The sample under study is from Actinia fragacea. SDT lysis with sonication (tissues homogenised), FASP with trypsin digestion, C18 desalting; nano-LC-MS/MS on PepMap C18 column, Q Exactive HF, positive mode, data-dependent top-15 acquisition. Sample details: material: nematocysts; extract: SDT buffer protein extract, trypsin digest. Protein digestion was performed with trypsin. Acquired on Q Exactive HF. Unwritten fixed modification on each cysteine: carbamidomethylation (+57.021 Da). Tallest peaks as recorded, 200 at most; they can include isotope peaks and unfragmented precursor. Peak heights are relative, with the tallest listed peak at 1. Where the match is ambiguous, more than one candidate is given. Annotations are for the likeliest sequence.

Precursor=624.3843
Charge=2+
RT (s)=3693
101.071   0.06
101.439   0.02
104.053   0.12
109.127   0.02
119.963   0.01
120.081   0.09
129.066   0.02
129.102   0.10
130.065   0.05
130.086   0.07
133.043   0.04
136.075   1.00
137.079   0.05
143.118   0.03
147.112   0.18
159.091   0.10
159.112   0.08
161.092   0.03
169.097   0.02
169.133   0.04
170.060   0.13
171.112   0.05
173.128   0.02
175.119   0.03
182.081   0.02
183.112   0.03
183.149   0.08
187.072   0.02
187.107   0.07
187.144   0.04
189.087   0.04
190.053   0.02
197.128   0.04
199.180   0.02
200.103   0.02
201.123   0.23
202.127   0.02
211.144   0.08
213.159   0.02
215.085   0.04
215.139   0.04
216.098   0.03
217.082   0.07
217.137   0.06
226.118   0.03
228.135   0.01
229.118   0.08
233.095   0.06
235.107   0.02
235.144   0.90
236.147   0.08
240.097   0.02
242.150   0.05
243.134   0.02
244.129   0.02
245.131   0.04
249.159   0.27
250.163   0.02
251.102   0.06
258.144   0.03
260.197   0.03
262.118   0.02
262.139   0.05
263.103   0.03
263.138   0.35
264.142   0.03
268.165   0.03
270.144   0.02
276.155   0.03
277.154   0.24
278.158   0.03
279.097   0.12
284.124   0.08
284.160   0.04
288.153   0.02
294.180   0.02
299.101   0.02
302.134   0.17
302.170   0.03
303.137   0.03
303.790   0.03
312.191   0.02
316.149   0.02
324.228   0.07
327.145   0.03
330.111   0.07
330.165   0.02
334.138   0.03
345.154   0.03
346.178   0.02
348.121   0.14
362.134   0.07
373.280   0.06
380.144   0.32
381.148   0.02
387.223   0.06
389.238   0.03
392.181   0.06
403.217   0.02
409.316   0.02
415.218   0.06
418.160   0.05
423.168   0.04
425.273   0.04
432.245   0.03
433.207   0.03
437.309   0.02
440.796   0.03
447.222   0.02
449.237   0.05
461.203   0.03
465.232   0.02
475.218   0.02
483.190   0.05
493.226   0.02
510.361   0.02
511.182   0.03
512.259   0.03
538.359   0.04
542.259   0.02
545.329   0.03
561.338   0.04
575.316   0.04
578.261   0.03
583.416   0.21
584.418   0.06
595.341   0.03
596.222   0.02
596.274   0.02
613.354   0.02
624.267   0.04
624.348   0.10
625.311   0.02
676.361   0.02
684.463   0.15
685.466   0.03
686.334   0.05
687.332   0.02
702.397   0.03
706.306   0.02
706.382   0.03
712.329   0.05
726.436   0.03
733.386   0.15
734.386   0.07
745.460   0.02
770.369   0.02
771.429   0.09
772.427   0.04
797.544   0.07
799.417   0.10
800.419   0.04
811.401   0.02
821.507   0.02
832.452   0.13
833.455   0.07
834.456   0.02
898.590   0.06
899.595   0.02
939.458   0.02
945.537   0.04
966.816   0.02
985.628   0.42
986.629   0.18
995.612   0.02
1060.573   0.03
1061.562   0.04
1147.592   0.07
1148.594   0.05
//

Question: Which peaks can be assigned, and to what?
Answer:
ion	m/z
y1 +K	147.112
y2 +I	260.197
y3 +L	373.280
y5 +PL	583.416
y6 +T	684.463
y7 +I	797.544
y8 +T	898.590
y9 +S	985.628
b2 +YV	263.138
y1-H2O	129.102
y1-NH3	130.086
y8-H2O 2+	440.796
b2-H2O	245.131
b4-H2O	433.207
a2	235.144
VST-H2O internal	270.144
STI-H2O internal	284.160
VST internal	288.153
ITP-H2O internal	294.180
STI internal	302.170
ITP internal	312.191
PLL internal	324.228
STIT internal	403.217
ITPL internal	425.273
PLLI internal	437.309
immonium Y	136.075
immonium Y isotope	137.079
a2 isotope	236.147
b2 isotope	264.142
y5 isotope	584.418
y6 isotope	685.466
y8 isotope	899.595
y9 isotope	986.629

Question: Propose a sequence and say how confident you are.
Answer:
1. YVSTITPLLIK (99%)